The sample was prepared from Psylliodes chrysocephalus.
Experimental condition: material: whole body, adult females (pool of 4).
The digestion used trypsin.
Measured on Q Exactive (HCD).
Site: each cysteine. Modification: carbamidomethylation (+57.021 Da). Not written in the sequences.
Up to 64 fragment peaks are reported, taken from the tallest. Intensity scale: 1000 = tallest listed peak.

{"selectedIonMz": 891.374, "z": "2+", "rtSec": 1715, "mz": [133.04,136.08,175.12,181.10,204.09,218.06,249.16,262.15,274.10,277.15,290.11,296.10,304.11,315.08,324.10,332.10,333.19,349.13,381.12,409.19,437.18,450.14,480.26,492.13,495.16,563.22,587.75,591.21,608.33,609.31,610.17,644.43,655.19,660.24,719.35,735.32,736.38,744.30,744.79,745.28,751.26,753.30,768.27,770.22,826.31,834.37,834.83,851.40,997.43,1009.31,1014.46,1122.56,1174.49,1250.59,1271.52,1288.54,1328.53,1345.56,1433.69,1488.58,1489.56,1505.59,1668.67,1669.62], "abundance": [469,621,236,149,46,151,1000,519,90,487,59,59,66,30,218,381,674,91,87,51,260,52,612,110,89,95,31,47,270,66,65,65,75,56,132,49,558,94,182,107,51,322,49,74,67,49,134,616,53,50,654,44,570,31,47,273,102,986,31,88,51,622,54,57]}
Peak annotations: 133.04 [imm C(cam)], 136.08 [imm Y], 175.12 [y1], 218.06 [int CG], 249.16 [a2], 262.15 [y2], 277.15 [b2], 324.10 [int YC], 332.10 [int CGN], 333.19 [y3], 381.12 [int YCG], 409.19 [a3], 437.18 [b3], 480.26 [y4], 492.13 [int CGNC], 587.75 [y9^2+], 719.35 [y6-NH3], 736.38 [y6], 744.30 [y12-H2O^2+], 744.79 [y12-NH3^2+], 751.26 [b6-NH3], 753.30 [y12^2+], 768.27 [b6], 826.31 [y13-NH3^2+], 834.37 [y7-NH3], 834.83 [y13^2+], 851.40 [y7], 997.43 [y8-NH3], 1014.46 [y8], 1174.49 [y9], 1271.52 [y10-NH3], 1288.54 [y10], 1328.53 [y11-NH3], 1345.56 [y11], 1505.59 [y12], 1668.67 [y13]
Peptide candidates:
1. IYCGNCYDQQFASR | 0.99
Mods: only the fixed ones; Formula: C75H108N22O25S2; Calculated mass: 1780.7297 Da; Backbone bonds with an ion: 12 of 13; Protein match: Four and a half LIM domains protein 2 (PSYICH_LOCUS9701, A0A9P0GF47); Protein positions: 229-242; Species: Psylliodes chrysocephalus; Observed mass: 1780.733 Da; Order not shown by the fragments: none